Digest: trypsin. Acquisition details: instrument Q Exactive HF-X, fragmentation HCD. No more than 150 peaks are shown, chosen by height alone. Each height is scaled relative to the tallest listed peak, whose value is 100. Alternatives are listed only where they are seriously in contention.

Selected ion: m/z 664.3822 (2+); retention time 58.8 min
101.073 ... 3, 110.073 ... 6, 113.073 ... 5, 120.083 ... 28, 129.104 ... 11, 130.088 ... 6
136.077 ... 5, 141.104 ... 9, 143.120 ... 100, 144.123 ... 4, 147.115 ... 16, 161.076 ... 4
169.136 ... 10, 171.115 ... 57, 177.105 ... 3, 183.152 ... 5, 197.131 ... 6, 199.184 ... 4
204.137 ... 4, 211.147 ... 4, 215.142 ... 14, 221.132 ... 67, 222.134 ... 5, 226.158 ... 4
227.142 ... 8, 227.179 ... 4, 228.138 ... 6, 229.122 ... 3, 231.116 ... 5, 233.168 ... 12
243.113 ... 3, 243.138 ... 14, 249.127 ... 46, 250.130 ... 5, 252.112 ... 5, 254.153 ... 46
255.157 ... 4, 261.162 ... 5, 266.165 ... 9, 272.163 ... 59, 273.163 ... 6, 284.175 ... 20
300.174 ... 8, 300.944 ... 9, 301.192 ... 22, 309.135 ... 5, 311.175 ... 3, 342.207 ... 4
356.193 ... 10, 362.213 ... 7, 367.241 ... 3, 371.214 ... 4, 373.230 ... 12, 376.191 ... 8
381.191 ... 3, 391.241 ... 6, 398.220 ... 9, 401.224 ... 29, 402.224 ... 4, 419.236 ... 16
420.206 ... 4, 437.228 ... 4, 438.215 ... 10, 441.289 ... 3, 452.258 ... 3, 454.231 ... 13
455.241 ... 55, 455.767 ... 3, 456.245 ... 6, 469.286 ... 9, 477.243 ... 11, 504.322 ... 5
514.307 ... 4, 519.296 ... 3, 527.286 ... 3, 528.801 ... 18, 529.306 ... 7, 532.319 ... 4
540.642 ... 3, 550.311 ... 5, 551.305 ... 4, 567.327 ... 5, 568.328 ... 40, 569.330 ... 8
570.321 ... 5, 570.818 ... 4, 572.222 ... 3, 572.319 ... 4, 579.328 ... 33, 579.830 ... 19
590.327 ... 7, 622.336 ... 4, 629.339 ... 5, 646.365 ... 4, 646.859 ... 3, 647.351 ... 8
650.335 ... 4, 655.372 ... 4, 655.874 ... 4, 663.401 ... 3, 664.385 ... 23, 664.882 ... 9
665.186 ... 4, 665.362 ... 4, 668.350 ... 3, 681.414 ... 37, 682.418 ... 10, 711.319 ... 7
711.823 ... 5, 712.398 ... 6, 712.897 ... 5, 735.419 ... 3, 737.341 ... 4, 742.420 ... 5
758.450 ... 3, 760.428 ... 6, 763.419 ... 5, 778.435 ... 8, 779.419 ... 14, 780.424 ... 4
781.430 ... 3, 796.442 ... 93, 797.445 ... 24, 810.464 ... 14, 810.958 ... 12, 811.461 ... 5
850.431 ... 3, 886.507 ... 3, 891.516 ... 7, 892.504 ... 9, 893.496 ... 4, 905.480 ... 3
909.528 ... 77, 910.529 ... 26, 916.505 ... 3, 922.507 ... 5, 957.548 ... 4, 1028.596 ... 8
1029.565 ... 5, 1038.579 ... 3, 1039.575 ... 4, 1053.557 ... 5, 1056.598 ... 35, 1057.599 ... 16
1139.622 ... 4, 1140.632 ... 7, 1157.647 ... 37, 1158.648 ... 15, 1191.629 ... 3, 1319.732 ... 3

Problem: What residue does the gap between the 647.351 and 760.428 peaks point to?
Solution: The difference is 113.077, which corresponds to leucine or isoleucine (L/I), residue mass 113.084.

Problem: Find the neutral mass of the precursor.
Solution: That works out to 1326.750 Da: (m/z − 1.00728) × 2.

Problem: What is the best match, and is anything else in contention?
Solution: GITFLDLLGNHK [99%]

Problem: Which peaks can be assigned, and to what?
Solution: [(147.115, "y1"), (284.175, "y2"), (398.220, "y3"), (455.241, "y4"), (568.328, "y5"), (681.414, "y6"), (796.442, "y7"), (909.528, "y8"), (1056.598, "y9"), (528.801, "y9^2"), (1157.647, "y10"), (579.328, "y10^2"), (171.115, "b2"), (272.163, "b3"), (419.236, "b4"), (532.319, "b5"), (647.351, "b6"), (760.428, "b7"), (129.104, "y1-H2O"), (130.088, "y1-NH3"), (266.165, "y2-H2O"), (381.191, "y3-NH3"), (437.228, "y4-H2O"), (438.215, "y4-NH3"), (551.305, "y5-NH3"), (778.435, "y7-H2O"), (779.419, "y7-NH3"), (891.516, "y8-H2O"), (892.504, "y8-NH3"), (1038.579, "y9-H2O"), (1039.575, "y9-NH3"), (570.321, "y10-H2O^2"), (254.153, "b3-H2O"), (401.224, "b4-H2O"), (514.307, "b5-H2O"), (629.339, "b6-H2O"), (742.420, "b7-H2O"), (143.120, "a2"), (391.241, "a4"), (504.322, "a5"), (655.372, "parent-H2O^2"), (664.385, "parent^2"), (197.131, "IT-H2O internal"), (199.184, "LL-CO internal"), (215.142, "IT internal"), (221.132, "TF-CO internal"), (227.179, "LL internal"), (229.122, "LD internal"), (231.116, "TF-H2O internal"), (233.168, "FL-CO internal"), (249.127, "TF internal"), (252.112, "NH internal"), (261.162, "FL internal"), (309.135, "GNH internal"), (342.207, "LDL internal"), (362.213, "ITF internal"), (376.191, "FLD internal"), (477.243, "TFLD internal"), (110.073, "H immonium"), (120.083, "F immonium"), (144.123, "a2 M+1"), (222.134, "TF-CO internal M+1"), (250.130, "TF internal M+1"), (255.157, "b3-H2O M+1"), (402.224, "b4-H2O M+1"), (456.245, "y4 M+1"), (529.306, "y9^2 M+1"), (569.330, "y5 M+1"), (570.818, "y10-H2O^2 M+1"), (579.830, "y10^2 M+1"), (655.874, "parent-H2O^2 M+1"), (664.882, "parent^2 M+1"), (682.418, "y6 M+1"), (780.424, "y7-NH3 M+1"), (781.430, "y7-NH3 M+2"), (797.445, "y7 M+1"), (910.529, "y8 M+1"), (1057.599, "y9 M+1"), (1158.648, "y10 M+1")]
Further peaks fit a co-eluting peptide: IGNALPLENIPVGTVIHNIEMKPGK/4 at m/z 664.38, with y2 204.137, y3 301.192, b5 469.286, y8 916.505, b9 922.507